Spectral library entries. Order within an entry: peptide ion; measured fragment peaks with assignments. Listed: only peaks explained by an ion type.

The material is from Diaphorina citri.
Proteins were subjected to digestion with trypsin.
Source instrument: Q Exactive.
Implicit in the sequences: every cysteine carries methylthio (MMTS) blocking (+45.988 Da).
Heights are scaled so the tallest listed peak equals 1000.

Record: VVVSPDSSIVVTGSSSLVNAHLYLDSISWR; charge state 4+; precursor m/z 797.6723
<peaks>
    298.213 ... 137 b3
    300.119 ... 275 internal-SPD
    385.245 ... 195 b4
    387.149 ... 163 internal-SPDS
    448.230 ... 259 y3
    500.234 ... 252 internal-PDSSI
    599.305 ... 279 internal-PDSSIV
    648.347 ... 653 y5
    737.869 ... 182 y12^2+
    753.381 ... 266 b8-H2O
    763.373 ... 297 y6
    771.388 ... 243 b8
    787.410 ... 318 y13^2+
    843.946 ... 123 y14^2+
    844.450 ... 162 y14^2+ 13C
    866.461 ... 300 b9-H2O
    876.450 ... 317 y7
    884.478 ... 479 b9
    887.468 ... 234 y15^2+
    930.983 ... 292 y16^2+
    974.496 ... 333 y17^2+
    983.534 ... 207 b10
    994.005 ... 131 y18-H2O^2+
    994.495 ... 207 y18-NH3^2+
    1003.014 ... 611 y18^2+
    1003.513 ... 1000 y18^2+ 13C
    1039.522 ... 604 y8
    1045.035 ... 141 y19-NH3^2+
    1053.540 ... 792 y19^2+
    1094.068 ... 156 y20-H2O^2+
    1094.559 ... 239 y20-NH3^2+
    1103.065 ... 380 y20^2+
    1152.603 ... 741 y9
    1360.700 ... 354 y11
    1474.735 ... 446 y12
    1573.811 ... 143 y13
    1574.821 ... 161 y13 13C
</peaks>
Probability correct: 0.99

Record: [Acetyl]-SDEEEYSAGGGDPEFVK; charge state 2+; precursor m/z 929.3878
<peaks>
    129.102 ... 94 y1-H2O
    130.086 ... 69 y1-NH3
    136.075 ... 122 imm Y
    147.113 ... 178 y1
    217.082 ... 64 a2
    227.066 ... 238 b2-H2O
    227.102 ... 148 internal-PE
    241.082 ... 135 internal-EE-H2O
    245.076 ... 430 b2
    246.181 ... 105 y2
    259.092 ... 451 internal-EE
    346.125 ... 58 a3
    356.110 ... 235 b3-H2O
    374.119 ... 707 b3
    374.170 ... 197 internal-PEF
    388.135 ... 92 internal-EEE
    393.250 ... 206 y3
    485.148 ... 215 b4-H2O
    503.161 ... 659 b4
    614.195 ... 102 b5-H2O
    619.344 ... 1000 y5
    632.204 ... 479 b5
    791.389 ... 152 y7
    795.266 ... 114 b6
    848.413 ... 136 y8
    905.436 ... 595 y9
    976.478 ... 292 y10
    1063.500 ... 388 y11
    1226.556 ... 219 y12
    1355.607 ... 65 y13
</peaks>
Probability correct: 0.99

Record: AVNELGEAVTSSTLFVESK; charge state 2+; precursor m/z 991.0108
<peaks>
    147.112 ... 201 y1
    171.112 ... 205 b2
    214.119 ... 142 internal-VN
    226.082 ... 212 internal-NE-H2O
    234.145 ... 288 y2
    244.093 ... 718 internal-NE
    285.155 ... 416 b3
    345.179 ... 237 y3-H2O
    357.176 ... 510 internal-NEL
    363.187 ... 185 y3
    386.205 ... 147 a4
    414.199 ... 443 b4
    462.255 ... 306 y4
    609.321 ... 227 y5
    767.353 ... 198 b8-NH3
    784.386 ... 262 b8
    910.492 ... 224 y8
    997.510 ... 640 y9
    1098.560 ... 975 y10
    1197.637 ... 789 y11
    1268.664 ... 793 y12
    1397.714 ... 333 y13
    1454.743 ... 1000 y14
</peaks>
Probability correct: 0.99

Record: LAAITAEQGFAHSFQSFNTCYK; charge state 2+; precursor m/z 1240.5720
<peaks>
    185.128 ... 630 b2
    197.128 ... 144 internal-IT-H2O
    215.139 ... 107 internal-IT
    216.099 ... 88 internal-QS
    256.165 ... 1000 b3
    310.175 ... 267 y2
    357.213 ... 234 internal-AAIT
    459.173 ... 340 y3
    541.336 ... 153 b6
    560.222 ... 252 y4
    670.380 ... 195 b7
    674.262 ... 457 y5
    798.429 ... 117 b8
    821.338 ... 229 y6
    908.360 ... 336 y7
    1005.929 ... 144 y17^2+
    1036.410 ... 192 y8
    1056.435 ... 444 y18^2+
    1148.510 ... 194 y20^2+
    1183.498 ... 364 y9
    1210.621 ... 171 b12
    1231.564 ... 377 precursor-H2O^2+
    1270.521 ... 618 y10
    1297.654 ... 146 b13
    1407.591 ... 593 y11
    1478.607 ... 374 y12
    1572.752 ... 322 b15
    1625.698 ... 239 y13
    1641.792 ... 129 b16-H2O
    1664.698 ... 137 y14-H2O
    1682.714 ... 807 y14
    1793.733 ... 252 y15-NH3
    1806.886 ... 159 b17
    1810.788 ... 201 y15
    1939.789 ... 228 y16
    2010.829 ... 294 y17
    2111.887 ... 288 y18
</peaks>
Probability correct: 0.99

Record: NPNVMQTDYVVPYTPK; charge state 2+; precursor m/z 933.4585
<peaks>
    129.102 ... 223 y1-H2O
    136.075 ... 147 imm Y
    147.113 ... 142 y1
    184.108 ... 82 a2
    195.076 ... 204 b2-NH3
    212.102 ... 593 b2
    226.155 ... 94 y2-H2O
    244.165 ... 433 y2
    261.122 ... 87 internal-PY
    308.135 ... 121 b3-H2O
    309.118 ... 215 b3-NH3
    311.170 ... 104 internal-PNV
    326.146 ... 183 b3
    345.213 ... 197 y3
    362.172 ... 127 internal-PYT
    397.220 ... 80 a4
    408.187 ... 155 b4-NH3
    425.215 ... 281 b4
    556.255 ... 126 b5
    587.317 ... 112 y5-H2O
    605.330 ... 1000 y5
    704.397 ... 127 y6
    924.940 ... 109 precursor-NH3^2+
    1081.563 ... 118 y9
    1182.598 ... 187 y10
    1441.704 ... 486 y12
    1540.773 ... 170 y13
    1622.754 ... 103 b14
</peaks>
Probability correct: 0.99

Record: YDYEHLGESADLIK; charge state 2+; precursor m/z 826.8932
<peaks>
    129.102 ... 554 y1-H2O
    130.086 ... 490 y1-NH3
    136.076 ... 896 imm Y
    147.112 ... 783 y1
    187.070 ... 73 internal-GE
    201.124 ... 109 internal-DL-CO
    229.117 ... 67 internal-DL
    242.187 ... 81 y2-H2O
    249.097 ... 68 internal-EH-H2O
    251.103 ... 200 a2
    251.150 ... 132 internal-HL
    260.196 ... 415 y2
    267.109 ... 167 internal-EH
    274.103 ... 126 internal-GES
    279.097 ... 423 b2
    293.114 ... 234 internal-YE
    373.282 ... 227 y3
    380.191 ... 129 internal-EHL
    430.170 ... 199 internal-YEH
    442.160 ... 215 b3
    541.796 ... 602 y10^2+
    640.759 ... 215 b11^2+
    641.258 ... 217 b11^2+ 13C
    646.376 ... 259 y6
    680.263 ... 427 a5
    687.846 ... 245 y12^2+
    708.262 ... 479 b5
    745.358 ... 152 y13^2+
    793.355 ... 241 a6
    821.348 ... 550 b6
    832.440 ... 1000 y8
    945.518 ... 472 y9
    1007.406 ... 166 b8
    1082.589 ... 344 y10
    1280.508 ... 619 b11
    1393.594 ... 404 b12
    1394.607 ... 404 b12 13C
    1506.674 ... 140 b13
    1507.682 ... 152 b13 13C
</peaks>
Probability correct: 0.99